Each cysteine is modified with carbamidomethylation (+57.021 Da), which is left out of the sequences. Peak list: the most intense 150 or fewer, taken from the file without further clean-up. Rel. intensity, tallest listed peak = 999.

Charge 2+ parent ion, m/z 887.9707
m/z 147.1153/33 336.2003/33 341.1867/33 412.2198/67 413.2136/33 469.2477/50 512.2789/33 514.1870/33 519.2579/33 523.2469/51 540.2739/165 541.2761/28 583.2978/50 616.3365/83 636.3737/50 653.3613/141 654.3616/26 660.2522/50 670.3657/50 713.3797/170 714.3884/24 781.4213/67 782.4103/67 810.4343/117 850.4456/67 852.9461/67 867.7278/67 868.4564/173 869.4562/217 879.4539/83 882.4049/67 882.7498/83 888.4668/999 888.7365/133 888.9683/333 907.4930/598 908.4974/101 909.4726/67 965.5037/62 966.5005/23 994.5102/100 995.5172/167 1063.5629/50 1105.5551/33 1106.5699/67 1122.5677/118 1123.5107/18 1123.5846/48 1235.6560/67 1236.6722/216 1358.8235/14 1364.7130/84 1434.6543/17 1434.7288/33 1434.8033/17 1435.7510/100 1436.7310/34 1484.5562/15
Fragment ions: 147.1153: y1 +K, 616.3365: y6, 713.3797: y7 +P, 810.4343: y8 +P, 907.4930: y9 +P, 994.5102: y10 +S, 1122.5677: y11 +Q, 1235.6560: y12 +L, 341.1867: b4, 412.2198: b5 +A, 540.2739: b6 +Q, 653.3613: b7 +L, 781.4213: b8 +Q, 868.4564: b9 +S, 965.5037: b10 +P, 1105.5551: y11-NH3, 523.2469: b6-NH3, 850.4456: b9-H2O, 512.2789: a6, 879.4539: precursor-NH3^2+, 541.2761: b6 isotope, 654.3616: b7 isotope, 714.3884: y7 isotope, 908.4974: y9 isotope, 966.5005: b10 isotope
Match: APTAAQLQSPPPPPSSTK - secure
PTMs: none
Bonds covered: 10 of 17
Neutral mass: 1773.927 Da

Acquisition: Digest: trypsin. MS instrument: TripleTOF 6600+.